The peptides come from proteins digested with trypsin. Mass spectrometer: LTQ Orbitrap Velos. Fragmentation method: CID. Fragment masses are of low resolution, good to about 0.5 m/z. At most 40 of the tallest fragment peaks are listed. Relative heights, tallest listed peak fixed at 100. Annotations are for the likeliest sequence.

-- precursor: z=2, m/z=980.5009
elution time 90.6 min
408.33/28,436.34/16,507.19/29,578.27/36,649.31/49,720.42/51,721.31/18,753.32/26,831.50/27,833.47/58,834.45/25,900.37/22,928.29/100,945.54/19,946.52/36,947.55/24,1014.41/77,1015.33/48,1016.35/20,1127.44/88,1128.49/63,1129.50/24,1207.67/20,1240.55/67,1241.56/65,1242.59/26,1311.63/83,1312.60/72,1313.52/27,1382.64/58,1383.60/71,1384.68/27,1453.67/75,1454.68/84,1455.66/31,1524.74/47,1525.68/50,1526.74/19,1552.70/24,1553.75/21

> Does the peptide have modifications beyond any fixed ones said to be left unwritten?
Yes - carbamidomethylation on C16 and a SILAC label on K18.

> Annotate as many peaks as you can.
753.32 y6; 900.37 y7 +F; 1014.41 y8 +N; 1127.44 y9 +I; 1240.55 y10 +L; 1311.63 y11 +A; 1382.64 y12 +A; 1453.67 y13 +A; 1524.74 y14 +A; 831.50 y15(2+) +H; 436.34 b4; 507.19 b5 +A; 578.27 b6 +A; 649.31 b7 +A; 720.42 b8 +A; 833.47 b9 +L; 946.52 b10 +I; 1207.67 b12 +NF; 1552.70 b15 +TED; 721.31 b8 13C; 834.45 b9 13C; 947.55 b10 13C; 1015.33 y8 13C; 1128.49 y9 13C; 1241.56 y10 13C; 1312.60 y11 13C; 1454.68 y13 13C; 1525.68 y14 13C; 1553.75 b15 13C

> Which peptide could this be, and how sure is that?
VQAHAAAALINFTEDC[Carbamidomethyl]PK[Label:2H(4)], confident, 99%

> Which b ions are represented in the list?
b4, b5, b6, b7, b8, b9, b10, b12 and b15.

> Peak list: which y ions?
y6, y7, y8, y9, y10, y11, y12, y13, y14 and y15.